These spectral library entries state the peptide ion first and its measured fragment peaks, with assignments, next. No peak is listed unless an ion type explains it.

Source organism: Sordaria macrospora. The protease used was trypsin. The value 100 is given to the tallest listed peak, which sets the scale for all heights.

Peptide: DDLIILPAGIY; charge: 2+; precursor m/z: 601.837
86.097 100 imm. L/I
136.075 19 imm. Y
141.102 3 internal PA-CO
143.118 2 internal GI-CO
169.097 9 internal PA
171.113 3 internal GI
182.081 58 y_1
199.180 3 internal LI-CO
226.118 32 internal PAG
227.175 12 internal LI
231.061 11 b_2
316.150 14 a_3
339.202 42 internal LPAG
344.145 84 b_3
429.236 8 a_4
457.230 62 b_4
520.278 34 y_5
570.313 37 b_5
633.359 26 y_6
683.400 7 b_6
Match probability: 0.99

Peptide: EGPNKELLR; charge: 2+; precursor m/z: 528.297
84.081 43 imm. K-NH3
86.097 44 imm. L/I
112.087 3 imm. R-NH3
158.093 8 y_1-NH3
175.119 84 y_1
187.071 7 b_2
227.175 7 internal LL
271.177 16 y_2-NH3
284.123 71 b_3
288.202 25 y_2
370.171 12 a_4
384.262 7 y_3-NH3
398.166 23 b_4
401.286 31 y_3
519.289 26 prec-H2O++
519.782 63 prec-NH3++
627.307 12 a_6
638.273 5 b_6-NH3
655.306 42 b_6
658.423 79 y_5
755.443 16 y_6-NH3
768.382 12 b_7
772.468 100 y_6
Match probability: 0.98

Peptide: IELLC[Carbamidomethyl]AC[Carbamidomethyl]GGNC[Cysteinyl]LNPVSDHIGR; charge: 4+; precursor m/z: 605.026
169.134 5 internal PV-CO
175.118 2 y_1
197.128 4 internal PV
199.180 11 internal LL-CO
204.080 6 internal C[Carbamidomethyl]A-CO
215.139 34 a_2
227.175 4 internal LL
228.134 2 internal LN
232.075 5 internal C[Carbamidomethyl]A
232.140 8 y_2
243.134 44 b_2
246.125 3 internal LC[Carbamidomethyl]-CO
274.122 5 internal LC[Carbamidomethyl]
338.206 2 b_3-H2O
345.160 3 internal LC[Carbamidomethyl]A
345.224 4 y_3
356.218 13 b_3
387.206 4 internal LLC[Carbamidomethyl]
389.124 2 internal C[Carbamidomethyl]GGN
392.105 3 internal C[Carbamidomethyl]AC[Carbamidomethyl]
469.301 3 b_4
482.283 18 y_4
489.245 2 y_9-NH3++
497.757 5 y_9++
516.249 2 internal ELLC[Carbamidomethyl]
597.311 6 y_5
629.335 2 b_5
650.273 2 y_17+++
684.339 39 y_6
783.410 10 y_7
850.847 2 y_15-NH3++
862.456 3 y_8-H2O
863.442 2 y_8-NH3
880.464 100 y_8
974.893 5 y_17++
994.506 24 y_9
1107.595 7 y_10
1329.605 2 y_11
1557.697 8 y_14
1717.707 11 y_15
1788.752 9 y_16
Match probability: 0.90

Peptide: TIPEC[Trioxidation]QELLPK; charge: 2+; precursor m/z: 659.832
101.070 6 imm. Q
101.107 1 imm. K
129.102 8 y_1-H2O
130.086 3 y_1-NH3
147.113 12 y_1
183.149 1 internal IP-CO
187.144 100 a_2
199.107 1 internal PE-CO
211.144 2 internal IP
215.139 14 b_2
226.155 12 y_2-H2O
227.102 4 internal PE
244.165 82 y_2
339.238 1 y_3-H2O
357.250 41 y_3
371.190 3 internal QEL
378.098 1 internal PEC[Trioxidation]
470.333 10 y_4
506.155 41 internal PEC[Trioxidation]Q
599.376 14 y_5
635.197 93 internal PEC[Trioxidation]QE
702.275 3 b_6-H2O
720.288 1 b_6
727.436 5 y_6
748.281 32 internal PEC[Trioxidation]QEL
878.430 2 y_7
1104.525 6 y_9
Match probability: 0.90

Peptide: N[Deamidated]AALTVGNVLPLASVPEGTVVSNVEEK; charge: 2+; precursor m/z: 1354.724
187.072 2 b_2
258.109 5 b_3
271.140 2 internal VGN
371.196 1 b_4
387.187 3 y_3-H2O
454.230 16 b_5-H2O
472.242 7 b_5
553.298 22 b_6-H2O
571.304 3 b_6
583.312 2 internal PEGTVV
618.310 2 y_5
628.324 2 b_7
705.342 18 y_6
724.363 2 b_8-H2O
725.352 5 b_8-NH3
742.368 5 b_8
804.411 11 y_7
823.427 7 b_9-H2O
824.419 12 b_9-NH3
841.442 38 b_9
903.470 2 y_8
936.507 6 b_10-H2O
937.498 9 b_10-NH3
954.517 11 b_10
1061.538 10 y_10
1269.623 6 y_12-H2O
1287.641 100 y_12
1386.695 15 y_13
1404.782 2 b_15-NH3
1473.743 10 y_14
1474.755 12 y_14 isotope
1737.904 3 y_17-NH3
1754.913 62 y_17
1868.005 22 y_18
1967.039 5 y_19
2138.102 8 y_21
Match probability: 0.98